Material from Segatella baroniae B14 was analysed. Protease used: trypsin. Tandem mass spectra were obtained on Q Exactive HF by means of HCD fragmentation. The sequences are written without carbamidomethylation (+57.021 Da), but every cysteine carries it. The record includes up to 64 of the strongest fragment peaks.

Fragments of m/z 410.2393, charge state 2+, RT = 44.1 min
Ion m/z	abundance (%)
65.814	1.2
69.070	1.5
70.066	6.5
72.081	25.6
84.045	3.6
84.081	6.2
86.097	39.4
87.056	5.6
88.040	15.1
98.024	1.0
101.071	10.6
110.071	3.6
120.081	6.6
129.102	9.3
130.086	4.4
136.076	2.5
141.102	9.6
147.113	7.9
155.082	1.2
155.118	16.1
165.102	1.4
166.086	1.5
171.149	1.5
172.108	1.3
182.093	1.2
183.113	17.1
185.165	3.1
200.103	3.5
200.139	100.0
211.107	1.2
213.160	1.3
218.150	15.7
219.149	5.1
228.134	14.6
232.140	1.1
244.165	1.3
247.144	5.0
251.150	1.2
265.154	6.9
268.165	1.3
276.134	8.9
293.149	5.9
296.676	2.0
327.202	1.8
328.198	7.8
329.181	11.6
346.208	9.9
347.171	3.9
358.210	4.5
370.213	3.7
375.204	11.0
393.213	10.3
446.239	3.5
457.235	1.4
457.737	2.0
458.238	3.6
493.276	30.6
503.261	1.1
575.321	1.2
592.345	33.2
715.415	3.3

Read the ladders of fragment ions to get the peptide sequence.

Precursor: m/z 410.2393; charge: 2+; neutral mass: 818.464 Da.

The y-ion series, read from the C-terminus, with a start of 19.018 (water plus a proton):
y1 147.113: +128.095 = K
y2 218.150: +71.037 = A
y3 346.208: +128.058 = Q
y4 493.276: +147.068 = F
y5 592.345: +99.069 = V
MH+ minus the last y ion: 227.13 = a gap that may be A + R, or L/I + N, or Q + V (this step gives no order)

b ions, from the N-terminus, starting at a proton (1.007):
b2 228.134: +227.127 = a gap that may be A + R, or L/I + N, or Q + V (this step gives no order)
b3 327.202: +99.068 = V

Result: <gap 227.127>VFQAK, incomplete where a mass is shown.

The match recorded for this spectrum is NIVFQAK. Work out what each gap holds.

The gap of 227.127 is NI, calculated 227.127.
Its calculated mass is 818.465 Da, and the precursor gives 818.464.

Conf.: confident
Peaks accounted for: 72.081 V immonium | 84.045 Q-NH3 immonium | 84.081 K-NH3 immonium | 86.097 L/I immonium | 87.056 a1 | 101.071 Q immonium | 120.081 F immonium | 129.102 y1-H2O | 130.086 y1-NH3 | 147.113 y1 | 172.108 int. QA-CO | 185.165 int. IV-CO | 200.103 int. QA | 200.139 a2 | 211.107 b2-NH3 | 213.160 int. IV | 218.150 y2 | 228.134 b2 | 247.144 y4²⁺ | 276.134 int. FQ | 296.676 y5²⁺ | 327.202 b3 | 328.198 y3-H2O | 329.181 y3-NH3 | 346.208 y3 | 347.171 int. FQA | 375.204 int. VFQ | 446.239 int. VFQA | 493.276 y4 | 575.321 y5-NH3 | 592.345 y5